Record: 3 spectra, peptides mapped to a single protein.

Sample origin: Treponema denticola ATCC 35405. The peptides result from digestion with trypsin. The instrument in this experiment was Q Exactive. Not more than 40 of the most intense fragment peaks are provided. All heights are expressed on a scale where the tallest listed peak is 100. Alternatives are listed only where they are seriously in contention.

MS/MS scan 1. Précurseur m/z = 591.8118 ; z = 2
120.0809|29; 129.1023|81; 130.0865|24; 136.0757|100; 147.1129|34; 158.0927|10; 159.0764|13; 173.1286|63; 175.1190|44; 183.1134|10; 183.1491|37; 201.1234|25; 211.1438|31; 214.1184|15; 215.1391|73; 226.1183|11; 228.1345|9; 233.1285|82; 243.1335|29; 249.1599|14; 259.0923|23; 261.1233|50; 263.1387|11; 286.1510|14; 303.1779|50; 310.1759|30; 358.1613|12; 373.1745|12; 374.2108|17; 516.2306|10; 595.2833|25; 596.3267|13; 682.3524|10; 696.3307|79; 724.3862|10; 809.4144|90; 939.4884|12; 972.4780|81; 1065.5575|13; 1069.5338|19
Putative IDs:
#1 LPYLTYEQR (prob. 99%)
Fragment assignments:
136.0757  imm(Y)
158.0927  y1-NH3
175.1190  y1
183.1491  a2
211.1438  b2
215.1391  int(LT)
233.1285  int(PY-CO)
261.1233  int(PY)
286.1510  y2-NH3
303.1779  y2
374.2108  b3
595.2833  y4
696.3307  y5
809.4144  y6
972.4780  y7
1069.5338  y8

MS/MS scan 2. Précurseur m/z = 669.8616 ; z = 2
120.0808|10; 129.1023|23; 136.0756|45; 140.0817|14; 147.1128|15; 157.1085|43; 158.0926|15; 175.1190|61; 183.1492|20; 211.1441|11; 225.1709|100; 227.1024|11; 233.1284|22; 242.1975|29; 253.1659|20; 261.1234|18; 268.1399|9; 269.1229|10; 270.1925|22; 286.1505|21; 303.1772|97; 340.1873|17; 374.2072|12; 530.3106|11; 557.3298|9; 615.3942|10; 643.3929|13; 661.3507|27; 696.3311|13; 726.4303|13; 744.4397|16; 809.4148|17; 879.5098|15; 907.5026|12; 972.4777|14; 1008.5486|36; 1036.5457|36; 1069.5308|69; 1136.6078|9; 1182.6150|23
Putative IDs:
#1 RLPYLTYEQR (prob. 99%)
Fragment assignments:
136.0756  imm(Y)
157.1085  y1-H2O
158.0926  y1-NH3
175.1190  y1
183.1492  int(LP-CO)
211.1441  int(LP)
233.1284  int(PY-CO)
242.1975  a2
253.1659  b2-NH3
261.1234  int(PY)
270.1925  b2
286.1505  y2-NH3
303.1772  y2
374.2072  int(LPY)
530.3106  b4
615.3942  a5
643.3929  b5
661.3507  parent-NH3^2
696.3311  y5
726.4303  b6-H2O
744.4397  b6
809.4148  y6
879.5098  a7
907.5026  b7
972.4777  y7
1008.5486  a8
1036.5457  b8
1069.5308  y8
1182.6150  y9

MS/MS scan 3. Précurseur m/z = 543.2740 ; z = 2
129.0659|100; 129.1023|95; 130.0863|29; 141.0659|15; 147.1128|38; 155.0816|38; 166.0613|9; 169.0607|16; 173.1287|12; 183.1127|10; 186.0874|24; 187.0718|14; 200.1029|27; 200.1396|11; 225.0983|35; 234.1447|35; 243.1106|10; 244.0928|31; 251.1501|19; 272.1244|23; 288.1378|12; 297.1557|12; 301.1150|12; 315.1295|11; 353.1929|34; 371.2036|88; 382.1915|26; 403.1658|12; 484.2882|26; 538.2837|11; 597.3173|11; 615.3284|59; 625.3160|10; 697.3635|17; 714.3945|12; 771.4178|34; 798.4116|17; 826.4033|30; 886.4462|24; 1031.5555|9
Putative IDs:
#1 AGADGVMIHSK (prob. 99%)
Fragment assignments:
129.0659  b2
129.1023  y1-H2O
130.0863  y1-NH3
147.1128  y1
187.0718  int(AD)
200.1029  b3
225.0983  int(HS)
234.1447  y2
244.0928  int(GAD)
251.1501  int(IH)
272.1244  int(DGV)
288.1378  int(GVM)
301.1150  int(GADG)
315.1295  b4
353.1929  y3-H2O
371.2036  y3
382.1915  int(MIH)
403.1658  int(DGVM)
484.2882  y4
597.3173  y5-H2O
615.3284  y5
697.3635  y6-NH3
714.3945  y6
771.4178  y7
886.4462  y8

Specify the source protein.
phosphoenolpyruvate mutase (TDE_1413, Q73MU4).

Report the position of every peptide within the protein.
RLPYLTYEQR (46-55), LPYLTYEQR (47-55), AGADGVMIHSK (329-339).

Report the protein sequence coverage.
21 of its 433 residues (5%).